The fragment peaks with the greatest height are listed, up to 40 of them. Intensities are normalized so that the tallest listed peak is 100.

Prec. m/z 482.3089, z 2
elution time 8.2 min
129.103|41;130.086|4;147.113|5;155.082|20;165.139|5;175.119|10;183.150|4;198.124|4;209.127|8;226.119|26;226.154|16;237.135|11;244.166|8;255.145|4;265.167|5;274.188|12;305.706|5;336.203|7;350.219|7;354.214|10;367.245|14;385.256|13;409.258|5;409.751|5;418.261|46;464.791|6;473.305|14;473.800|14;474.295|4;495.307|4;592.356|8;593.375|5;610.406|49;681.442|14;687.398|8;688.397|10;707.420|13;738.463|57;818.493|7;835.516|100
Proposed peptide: KPGAPLRPK
Confidence: 99%
Lower-ranked matches: nothing close
PTMs: none | Calculated monoisotopic mass: 962.6025 Da | Error: +0.7 ppm | Matched intensity: 81% | Cleavages seen: 6 of 8 | Termini: one end was not made by the enzyme | Residues the ladder does not order: P5-R7
Peak identities:
mz,ion
129.103,y1-H2O
130.086,y1-NH3
147.113,y1
155.082,int(PG)
209.127,b2-NH3
226.119,int(PGA)
226.154,b2
244.166,y2
265.167,b3-H2O
305.706,y5(2+)
336.203,b4-H2O
354.214,b4
367.245,int(PLR)
409.258,b8(2+)
409.751,y8-NH3(2+)
418.261,y8(2+)
473.305,precursor-H2O(2+)
473.800,precursor-NH3(2+)
592.356,int(PGAPLR)
593.375,y5-NH3
610.406,y5
681.442,y6
738.463,y7
818.493,y8-NH3
835.516,y8

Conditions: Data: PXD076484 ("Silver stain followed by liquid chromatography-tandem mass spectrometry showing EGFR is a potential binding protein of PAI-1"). organism=Homo sapiens. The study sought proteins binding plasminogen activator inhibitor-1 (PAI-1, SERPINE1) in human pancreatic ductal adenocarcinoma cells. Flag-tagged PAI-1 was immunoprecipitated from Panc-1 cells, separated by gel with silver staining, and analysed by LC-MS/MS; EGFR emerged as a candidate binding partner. The sample: strain: Panc-1; material: pancreatic ductal adenocarcinoma cells; treatment: pull-down with bait Flag-PAI-1; extract: anti-Flag immunoprecipitate. Protease used: trypsin. Instrument: Q Exactive Plus, HCD.